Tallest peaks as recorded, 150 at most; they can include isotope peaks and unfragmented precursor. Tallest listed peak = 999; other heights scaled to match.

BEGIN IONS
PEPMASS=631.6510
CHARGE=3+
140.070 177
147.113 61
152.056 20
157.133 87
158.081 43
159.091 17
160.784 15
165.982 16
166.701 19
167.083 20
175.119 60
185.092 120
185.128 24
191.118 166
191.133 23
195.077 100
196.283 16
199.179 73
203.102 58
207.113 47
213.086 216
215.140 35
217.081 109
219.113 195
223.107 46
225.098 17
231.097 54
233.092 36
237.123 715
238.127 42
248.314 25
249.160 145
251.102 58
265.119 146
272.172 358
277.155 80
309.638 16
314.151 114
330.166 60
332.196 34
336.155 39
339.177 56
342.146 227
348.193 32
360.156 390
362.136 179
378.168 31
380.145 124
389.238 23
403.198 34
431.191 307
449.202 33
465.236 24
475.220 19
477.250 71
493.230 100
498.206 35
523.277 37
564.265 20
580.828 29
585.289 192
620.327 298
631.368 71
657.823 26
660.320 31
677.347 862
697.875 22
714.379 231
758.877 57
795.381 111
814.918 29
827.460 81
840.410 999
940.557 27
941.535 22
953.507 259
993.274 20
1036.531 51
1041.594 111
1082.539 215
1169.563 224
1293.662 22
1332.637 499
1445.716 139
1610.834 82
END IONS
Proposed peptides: {"TYAYTN[Deamidated]HTLLPEALER": 0.90}
Mods: deamidation on N6
Elemental formula: C85H129N21O28
Calculated monoisotopic mass: 1891.9316 Da
Precursor error: -0.2 ppm
Share of listed intensity explained: 16%
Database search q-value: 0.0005
Order not shown by the fragments: T1-Y2, N6-H7, P11-E15
Fragment ions:
  175.119 y1
  237.123 a2
  238.127 a2 M+1
  265.119 b2
  336.155 b3
  580.828 y10-H2O²⁺
  697.875 y12²⁺
  714.379 y6
  814.918 y14²⁺
  827.460 y7
  940.557 y8
  1041.594 y9
  1293.662 y11
  1610.834 y14-H2O

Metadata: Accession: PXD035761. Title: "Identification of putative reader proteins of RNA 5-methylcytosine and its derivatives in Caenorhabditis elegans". Material from Caenorhabditis elegans was analysed. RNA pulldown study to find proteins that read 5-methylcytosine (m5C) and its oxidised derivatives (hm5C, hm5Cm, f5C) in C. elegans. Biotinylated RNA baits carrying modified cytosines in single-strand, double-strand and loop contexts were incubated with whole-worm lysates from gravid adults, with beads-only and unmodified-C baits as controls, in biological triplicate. Sample conditions: material: whole worm lysate, RNA bait pulldown; time: gravid adult; medium: NGM plates with E. coli HB101. Proteins were digested with trypsin. The mass spectrometer used for acquisition was Q Exactive. Where isotope peaks gave a fragment's charge, it was converted to its singly charged m/z.